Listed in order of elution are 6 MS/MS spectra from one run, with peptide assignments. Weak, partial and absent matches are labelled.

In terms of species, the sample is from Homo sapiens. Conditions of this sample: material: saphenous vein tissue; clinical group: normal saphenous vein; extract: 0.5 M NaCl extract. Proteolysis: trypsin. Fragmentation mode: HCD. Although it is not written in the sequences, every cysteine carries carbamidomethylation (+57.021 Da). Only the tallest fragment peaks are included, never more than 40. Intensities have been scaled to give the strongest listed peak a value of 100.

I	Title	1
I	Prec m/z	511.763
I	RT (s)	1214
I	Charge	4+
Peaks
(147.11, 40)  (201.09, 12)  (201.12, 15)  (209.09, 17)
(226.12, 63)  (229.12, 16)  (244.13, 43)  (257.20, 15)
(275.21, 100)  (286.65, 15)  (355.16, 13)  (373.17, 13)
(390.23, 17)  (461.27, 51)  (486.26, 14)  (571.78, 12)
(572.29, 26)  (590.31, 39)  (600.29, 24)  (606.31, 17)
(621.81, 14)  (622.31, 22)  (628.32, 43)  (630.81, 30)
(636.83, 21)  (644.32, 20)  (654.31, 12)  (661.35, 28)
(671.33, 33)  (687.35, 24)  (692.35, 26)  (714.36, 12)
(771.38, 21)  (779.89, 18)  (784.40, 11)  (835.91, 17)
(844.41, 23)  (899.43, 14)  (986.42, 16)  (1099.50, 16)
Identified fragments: {"147.11": "y1 +K", "275.21": "y2 +K", "390.23": "y3 +D", "461.27": "y4 +A", "590.31": "y5 +E", "661.35": "y6 +A", "630.81": "y11^2", "687.35": "y12^2 +L", "779.89": "y14^2 +NA", "844.41": "y15^2 +E", "644.32": "y17^3 +DK", "229.12": "b2 +LD", "486.26": "b4 +KE", "671.33": "b6 +NA", "628.32": "b11^2", "692.35": "b12^2 +Q", "257.20": "y2-18", "286.65": "y5-18^2", "621.81": "y11-18^2", "622.31": "y11-17^2", "714.36": "y13-17^2", "771.38": "y14-17^2", "835.91": "y15-17^2", "654.31": "b6-17", "201.12": "a2", "201.09": "int(AE)", "244.13": "int(DK)", "355.16": "int(DKE-18)", "373.17": "int(DKE)"}
Interpretation: LDKENALDRAEQAEADKK (50%); alternatively LDKENAIDRAEQAEADKK (50%)
Mass alone cannot separate the I and L versions.
Neutral mass: 2043.023 Da

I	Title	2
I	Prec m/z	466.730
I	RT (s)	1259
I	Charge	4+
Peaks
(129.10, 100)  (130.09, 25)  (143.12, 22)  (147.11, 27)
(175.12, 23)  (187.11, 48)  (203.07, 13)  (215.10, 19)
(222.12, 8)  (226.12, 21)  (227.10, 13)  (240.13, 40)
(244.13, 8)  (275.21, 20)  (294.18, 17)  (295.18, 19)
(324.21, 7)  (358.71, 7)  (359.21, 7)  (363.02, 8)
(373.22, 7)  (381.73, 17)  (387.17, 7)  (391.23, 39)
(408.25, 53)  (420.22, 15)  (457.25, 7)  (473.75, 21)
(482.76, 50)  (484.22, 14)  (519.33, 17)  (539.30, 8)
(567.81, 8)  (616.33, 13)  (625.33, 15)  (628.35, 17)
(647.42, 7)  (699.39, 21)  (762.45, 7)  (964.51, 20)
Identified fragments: {"147.11": "y1 +K", "294.18": "y2 +F", "391.23": "y3 +P", "519.33": "y4 +K", "647.42": "y5 +K", "324.21": "y5^2", "762.45": "y6 +D", "381.73": "y6^2", "964.51": "y8 +SD", "482.76": "y8^2", "539.30": "y9^2 +L", "567.81": "y10^2 +G", "625.33": "y11^2 +D", "129.10": "y1-18", "130.09": "y1-17", "373.22": "y3-18", "473.75": "y8-18^2", "240.13": "b2-18", "203.07": "int(SD)", "227.10": "int(PE)", "244.13": "int(DK)"}
Interpretation: Q(deam)KMPEDGLSDDKKPFK (70%); alternatively QKMPEDGLSDDKKPFK isolated at M+1 (20%)
A deamidated peptide is hard to tell from a heavier isotope of the unmodified one.
From protein: Caldesmon (CALD1, Q05682)
Residues: 620-635
Species: Homo sapiens
Neutral mass: 1862.891 Da

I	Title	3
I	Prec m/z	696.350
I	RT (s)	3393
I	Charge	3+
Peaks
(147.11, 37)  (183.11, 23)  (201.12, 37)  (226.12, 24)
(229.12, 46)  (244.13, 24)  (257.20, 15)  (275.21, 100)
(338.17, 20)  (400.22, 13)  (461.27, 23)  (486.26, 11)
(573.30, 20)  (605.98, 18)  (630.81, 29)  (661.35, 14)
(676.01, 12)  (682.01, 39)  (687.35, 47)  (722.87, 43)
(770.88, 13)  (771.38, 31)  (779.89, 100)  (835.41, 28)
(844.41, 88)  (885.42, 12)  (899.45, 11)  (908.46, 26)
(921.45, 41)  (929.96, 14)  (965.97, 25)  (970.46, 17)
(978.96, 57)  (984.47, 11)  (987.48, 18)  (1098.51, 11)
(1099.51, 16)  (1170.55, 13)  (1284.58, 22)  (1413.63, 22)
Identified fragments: {"147.11": "y1 +K", "275.21": "y2 +K", "461.27": "y4 +AD", "661.35": "y6 +AE", "573.30": "y10^2", "630.81": "y11^2 +D", "687.35": "y12^2 +L", "722.87": "y13^2 +A", "779.89": "y14^2 +N", "844.41": "y15^2 +E", "929.96": "y16^2 +K(carb)", "987.48": "y17^2 +D", "229.12": "b2 +LD", "400.22": "b3 +K(carb)", "257.20": "y2-18", "770.88": "y14-18^2", "771.38": "y14-17^2", "835.41": "y15-18^2", "921.45": "y16-17^2", "978.96": "y17-17^2", "201.12": "a2", "244.13": "int(DK)"}
Interpretation: LDK(carb)ENALDRAEQAEADKK (45%); alternatively (carb)-LDKENALDRAEQAEADKK (25%); alternatively (carb)-LDKENAIDRAEQAEADKK (25%)
Neutral mass: 2086.028 Da

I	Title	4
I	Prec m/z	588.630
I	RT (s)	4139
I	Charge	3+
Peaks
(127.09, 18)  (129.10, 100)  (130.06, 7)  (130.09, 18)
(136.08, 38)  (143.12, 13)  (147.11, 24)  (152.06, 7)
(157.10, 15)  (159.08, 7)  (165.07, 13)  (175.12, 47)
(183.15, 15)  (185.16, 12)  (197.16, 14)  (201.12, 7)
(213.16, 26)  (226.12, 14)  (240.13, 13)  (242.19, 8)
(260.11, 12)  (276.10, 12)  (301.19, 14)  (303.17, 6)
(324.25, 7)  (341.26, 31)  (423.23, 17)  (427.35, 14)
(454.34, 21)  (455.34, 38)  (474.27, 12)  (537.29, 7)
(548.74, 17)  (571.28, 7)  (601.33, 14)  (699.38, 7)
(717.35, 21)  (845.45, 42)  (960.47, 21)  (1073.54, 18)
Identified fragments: {"175.12": "y1 +R", "474.27": "y4 +AID", "717.35": "y6 +EN", "845.45": "y7 +K", "423.23": "y7^2", "960.47": "y8 +D", "1073.54": "y9 +L", "537.29": "y9^2", "601.33": "y10^2 +K", "571.28": "y5-17"}
Interpretation: (carb)-MQM(ox)LKLDKENAIDR (35%); alternatively (carb)-M(ox)QMLKLDKENAIDR (30%); alternatively (carb)-M(ox)QMLKLDKENALDR (30%)
Neutral mass: 1762.868 Da

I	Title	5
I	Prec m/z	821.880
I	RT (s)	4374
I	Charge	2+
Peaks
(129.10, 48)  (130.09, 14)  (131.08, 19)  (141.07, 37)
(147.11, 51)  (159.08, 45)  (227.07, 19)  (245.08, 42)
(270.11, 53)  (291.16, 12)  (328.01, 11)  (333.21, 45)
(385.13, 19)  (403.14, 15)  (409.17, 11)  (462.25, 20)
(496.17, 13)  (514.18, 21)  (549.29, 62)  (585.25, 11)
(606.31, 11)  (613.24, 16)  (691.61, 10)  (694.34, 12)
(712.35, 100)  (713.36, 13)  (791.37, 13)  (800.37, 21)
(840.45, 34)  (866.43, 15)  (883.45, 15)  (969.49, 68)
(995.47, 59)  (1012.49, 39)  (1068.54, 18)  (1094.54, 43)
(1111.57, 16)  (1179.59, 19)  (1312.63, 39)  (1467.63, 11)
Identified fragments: {"147.11": "y1 +K", "333.21": "y3 +SV", "462.25": "y4 +E", "549.29": "y5 +S", "712.35": "y6 +Y", "883.45": "y7 +K(carb)", "1012.49": "y8 +E", "1111.57": "y9 +V", "159.08": "b2 +GT", "403.14": "b4 +ED", "129.10": "y1-18", "130.09": "y1-17", "694.34": "y6-18", "866.43": "y7-17", "995.47": "y8-17", "1094.54": "y9-17", "141.07": "b2-18", "270.11": "b3-18", "385.13": "b4-18", "514.18": "b5-18", "613.24": "b6-18", "131.08": "a2", "227.07": "int(ED-18)", "245.08": "int(ED)"}
Interpretation: GTEDEVEK(carb)YSESVK (99%)
Explained intensity: 72%
From protein: Tropomyosin beta chain (TPM2, P07951)
Residues: 52-65
Species: Homo sapiens
Neutral mass: 1641.745 Da

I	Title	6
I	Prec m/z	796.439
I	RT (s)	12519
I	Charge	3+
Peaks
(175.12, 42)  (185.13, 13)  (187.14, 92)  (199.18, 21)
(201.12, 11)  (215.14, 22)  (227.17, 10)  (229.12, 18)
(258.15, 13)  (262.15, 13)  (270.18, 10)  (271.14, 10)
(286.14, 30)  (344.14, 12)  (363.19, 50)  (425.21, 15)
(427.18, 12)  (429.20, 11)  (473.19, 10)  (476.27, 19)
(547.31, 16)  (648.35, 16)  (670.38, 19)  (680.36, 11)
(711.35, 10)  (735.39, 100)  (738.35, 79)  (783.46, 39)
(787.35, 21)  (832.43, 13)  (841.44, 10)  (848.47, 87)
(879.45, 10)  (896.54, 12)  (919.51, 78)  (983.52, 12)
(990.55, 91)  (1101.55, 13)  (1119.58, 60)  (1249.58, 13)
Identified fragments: {"363.19": "y3 +SEK", "476.27": "y4 +L", "547.31": "y5 +A", "648.35": "y6 +T", "735.39": "y7 +S", "848.47": "y8 +L", "919.51": "y9 +A", "990.55": "y10 +A", "1119.58": "y11 +E", "670.38": "b6", "783.46": "b7 +L", "896.54": "b8 +L", "258.15": "y2-18", "680.36": "y13-18^2", "185.13": "int(AL)", "199.18": "int(LL-28)", "201.12": "int(LS)", "227.17": "int(LL)", "229.12": "int(DL)", "429.20": "int(DLEA)"}
Interpretation: LKDLEALLNSK(carb)EAALSTALSEK (99%)
Explained intensity: 61%
From protein: Prelamin-A/C (LMNA, P02545)
Residues: 134-155
Species: Homo sapiens
Neutral mass: 2386.295 Da